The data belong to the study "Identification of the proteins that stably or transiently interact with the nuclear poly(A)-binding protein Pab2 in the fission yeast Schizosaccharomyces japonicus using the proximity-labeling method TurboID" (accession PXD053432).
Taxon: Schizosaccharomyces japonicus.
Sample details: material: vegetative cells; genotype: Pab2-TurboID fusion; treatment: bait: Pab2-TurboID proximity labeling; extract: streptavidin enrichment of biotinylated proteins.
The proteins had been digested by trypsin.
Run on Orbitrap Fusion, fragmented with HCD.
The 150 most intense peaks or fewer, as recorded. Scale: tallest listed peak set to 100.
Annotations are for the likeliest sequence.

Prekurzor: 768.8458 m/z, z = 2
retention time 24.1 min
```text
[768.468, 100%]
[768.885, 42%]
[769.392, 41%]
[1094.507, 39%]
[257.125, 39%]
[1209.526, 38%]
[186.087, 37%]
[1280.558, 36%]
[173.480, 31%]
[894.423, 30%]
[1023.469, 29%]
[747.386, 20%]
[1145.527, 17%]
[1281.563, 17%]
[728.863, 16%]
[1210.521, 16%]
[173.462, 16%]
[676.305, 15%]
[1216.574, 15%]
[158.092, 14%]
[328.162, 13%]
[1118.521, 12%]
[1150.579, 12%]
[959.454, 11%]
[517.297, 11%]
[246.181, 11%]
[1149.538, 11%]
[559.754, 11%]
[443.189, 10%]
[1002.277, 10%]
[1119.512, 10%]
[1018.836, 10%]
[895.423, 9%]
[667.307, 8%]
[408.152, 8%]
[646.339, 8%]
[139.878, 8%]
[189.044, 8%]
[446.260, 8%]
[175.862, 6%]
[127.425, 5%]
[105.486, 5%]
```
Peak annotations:
246.181,y2 +VK
446.260,y4 +AE
517.297,y5 +A
646.339,y6 +E
747.386,y7 +T
894.423,y8 +M[Oxidation]
1023.469,y9 +E
1094.507,y10 +A
1209.526,y11 +D
1280.558,y12 +A
676.305,y13 2+ +A
186.087,b2 +NA
257.125,b3 +A
328.162,b4 +A
443.189,b5 +D
1145.527,y11-CH4SO
1216.574,y12-CH4SO
667.307,y13-H2O 2+
158.092,a2
895.423,y8 iso1
1210.521,y11 iso1
1281.563,y12 iso1
Best candidate: NAAADAEM[Oxidation]TEAAEVK
Reliability: firm, 99%
Mods: oxidation on M8
Molecular formula: C61H101N17O27S
Calculated monoisotopic mass: 1535.6774 Da
Error: -0.2 ppm
Matched intensity: 54%
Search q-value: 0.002
Protein: Nucleolar protein 58 (nop58, B6JWG8)
Location: 427-441
Observed mass: 1535.677 Da
Specificity: one end was not made by the enzyme